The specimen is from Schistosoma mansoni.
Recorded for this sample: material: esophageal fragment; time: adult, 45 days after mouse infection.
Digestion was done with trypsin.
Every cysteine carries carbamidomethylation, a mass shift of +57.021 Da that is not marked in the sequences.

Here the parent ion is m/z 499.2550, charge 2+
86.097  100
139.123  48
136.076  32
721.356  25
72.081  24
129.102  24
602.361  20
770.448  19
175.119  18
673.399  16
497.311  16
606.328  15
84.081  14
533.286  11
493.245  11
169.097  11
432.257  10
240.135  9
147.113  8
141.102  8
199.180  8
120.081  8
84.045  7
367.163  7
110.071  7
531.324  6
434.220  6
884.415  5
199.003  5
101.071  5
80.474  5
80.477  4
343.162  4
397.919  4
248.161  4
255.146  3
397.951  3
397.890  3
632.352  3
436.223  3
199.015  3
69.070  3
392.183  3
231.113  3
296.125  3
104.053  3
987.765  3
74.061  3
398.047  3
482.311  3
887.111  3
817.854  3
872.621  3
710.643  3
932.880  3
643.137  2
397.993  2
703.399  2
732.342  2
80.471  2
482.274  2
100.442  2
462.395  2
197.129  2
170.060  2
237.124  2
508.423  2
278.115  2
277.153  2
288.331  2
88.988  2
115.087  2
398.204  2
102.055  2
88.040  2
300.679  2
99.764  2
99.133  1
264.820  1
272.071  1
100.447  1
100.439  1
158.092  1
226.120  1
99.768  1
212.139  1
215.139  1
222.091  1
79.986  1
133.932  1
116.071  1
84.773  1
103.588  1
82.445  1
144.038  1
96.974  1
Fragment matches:
147.113 → y1 +K
248.161 → y2 +T
436.223 → y4 +GM
493.245 → y5 +G
606.328 → y6 +L
721.356 → y7 +D
884.415 → y8 +Y
277.153 → b2 +IY
392.183 → b3 +D
129.102 → y1-H2O
732.342 → b7-H2O
343.162 → int DLGG
74.061 → T immonium
84.081 → K-NH3 immonium
86.097 → L/I immonium
88.040 → D immonium
104.053 → M immonium
136.076 → Y immonium
Top hit: IYDLGGMTK [99%]
Monoisotopic mass: 996.4950 Da; Precursor error: +0.4 ppm; Cleavages seen: 7 of 8; Taxon: Schistosoma mansoni; Residues whose order the peaks leave open: G6-M7
Likely co-fragmented peptide: LLPAAVVASR (2+), giving y1 175.119, y4 432.257, y5 531.324, y6 602.361, y7 673.399, y8 770.448